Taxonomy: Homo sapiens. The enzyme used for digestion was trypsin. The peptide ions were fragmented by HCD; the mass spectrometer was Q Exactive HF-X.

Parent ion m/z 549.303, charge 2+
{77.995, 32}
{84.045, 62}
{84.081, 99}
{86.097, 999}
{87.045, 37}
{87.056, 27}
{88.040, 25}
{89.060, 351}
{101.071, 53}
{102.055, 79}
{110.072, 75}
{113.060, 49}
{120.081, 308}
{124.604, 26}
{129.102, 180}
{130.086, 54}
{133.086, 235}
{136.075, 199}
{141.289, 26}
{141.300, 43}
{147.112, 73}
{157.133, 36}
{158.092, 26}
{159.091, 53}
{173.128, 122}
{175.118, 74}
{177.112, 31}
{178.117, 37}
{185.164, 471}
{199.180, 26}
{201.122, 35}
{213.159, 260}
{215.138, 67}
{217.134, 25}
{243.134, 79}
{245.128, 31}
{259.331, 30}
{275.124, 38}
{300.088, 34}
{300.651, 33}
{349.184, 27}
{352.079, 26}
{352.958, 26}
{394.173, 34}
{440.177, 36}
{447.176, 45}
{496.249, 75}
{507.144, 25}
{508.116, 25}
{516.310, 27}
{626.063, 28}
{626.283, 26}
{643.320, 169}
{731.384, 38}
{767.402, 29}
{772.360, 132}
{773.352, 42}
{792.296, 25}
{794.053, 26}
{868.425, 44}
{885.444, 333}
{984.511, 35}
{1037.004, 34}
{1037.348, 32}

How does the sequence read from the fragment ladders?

The 2+ precursor at m/z 549.303 corresponds to a neutral mass of 1096.591 Da.

From the C-terminus, the y series, with water plus one proton (19.018) as its origin:
y1 175.118: +156.100 = R
y3 349.184: +174.066 = a gap that could be A + C, or S + S
y4 496.249: +147.065 = F
y5 643.320: +147.071 = F
y6 772.360: +129.040 = E
y7 885.444: +113.084 = L/I
y8 984.511: +99.067 = V
What remains between the final y ion and the whole peptide (MH+)? 113.09 = L/I

These steps get as far as LVLEFF<gap 174.066>R, leaving the gaps open. Any L could be I.

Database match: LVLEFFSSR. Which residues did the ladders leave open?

Gap 174.066 -> SS (174.064)
Whole peptide: calculated 1096.592 Da, measured 1096.591.

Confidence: high, 99%
Matched peaks:
175.118: y1
349.184: y3
496.249: y4
643.320: y5
772.360: y6
885.444: y7
984.511: y8
213.159: b2
158.092: y1-NH3
868.425: y7-NH3
185.164: a2
215.138: internal-LE-CO
243.134: internal-LE
84.045: imm(E-H2O)
86.097: imm(L/I)
102.055: imm(E)
120.081: imm(F)